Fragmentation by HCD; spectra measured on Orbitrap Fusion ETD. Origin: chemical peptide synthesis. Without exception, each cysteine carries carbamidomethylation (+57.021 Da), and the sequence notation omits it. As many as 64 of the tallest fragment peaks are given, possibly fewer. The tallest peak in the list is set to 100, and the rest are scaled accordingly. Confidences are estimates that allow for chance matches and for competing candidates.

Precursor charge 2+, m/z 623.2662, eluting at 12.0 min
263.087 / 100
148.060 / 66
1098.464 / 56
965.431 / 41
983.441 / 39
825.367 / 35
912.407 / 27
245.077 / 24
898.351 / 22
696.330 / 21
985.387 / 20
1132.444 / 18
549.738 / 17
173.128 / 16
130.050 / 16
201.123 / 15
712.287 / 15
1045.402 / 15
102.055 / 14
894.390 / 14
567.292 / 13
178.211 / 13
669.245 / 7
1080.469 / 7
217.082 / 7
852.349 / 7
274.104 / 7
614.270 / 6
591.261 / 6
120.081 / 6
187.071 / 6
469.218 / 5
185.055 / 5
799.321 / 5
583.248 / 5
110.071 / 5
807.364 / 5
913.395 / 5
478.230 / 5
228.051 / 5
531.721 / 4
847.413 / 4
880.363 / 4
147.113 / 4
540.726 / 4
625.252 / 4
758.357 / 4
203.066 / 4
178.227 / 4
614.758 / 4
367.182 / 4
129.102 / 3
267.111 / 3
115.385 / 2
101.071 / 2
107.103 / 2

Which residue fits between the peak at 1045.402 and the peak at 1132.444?
The residue matching the gap of 87.042 is serine (S), residue mass 87.032.

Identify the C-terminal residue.
Residue: glutamate (E).

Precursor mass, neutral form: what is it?
Applying (m/z − 1.00728) × 2 yields 1244.518 Da.

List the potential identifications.
LSTQHEESADE - 99%

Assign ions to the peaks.
imm. Q = 101.071, imm. E = 102.055, imm. H = 110.071, y1-H2O+ = 130.050, y1+ = 148.060, a2+ = 173.128, AD internal = 187.071, b2+ = 201.123, ES internal = 217.082, y2-H2O+ = 245.077, y2+ = 263.087, HE internal = 267.111, SAD internal = 274.104, b10-H2O++ = 540.726, b10++ = 549.738, b5+ = 567.292, precursor-NH3++ = 614.758, b6+ = 696.330, b7-H2O+ = 807.364, b7+ = 825.367, b8-H2O+ = 894.390, b8+ = 912.407, b8+ iso1 = 913.395, b9-H2O+ = 965.431, b9+ = 983.441, y9+ = 1045.402, b10-H2O+ = 1080.469, b10+ = 1098.464, y10+ = 1132.444

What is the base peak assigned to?
You are looking at y2+ at m/z 263.087, which corresponds to the last 2 residues (DE), charge 1+.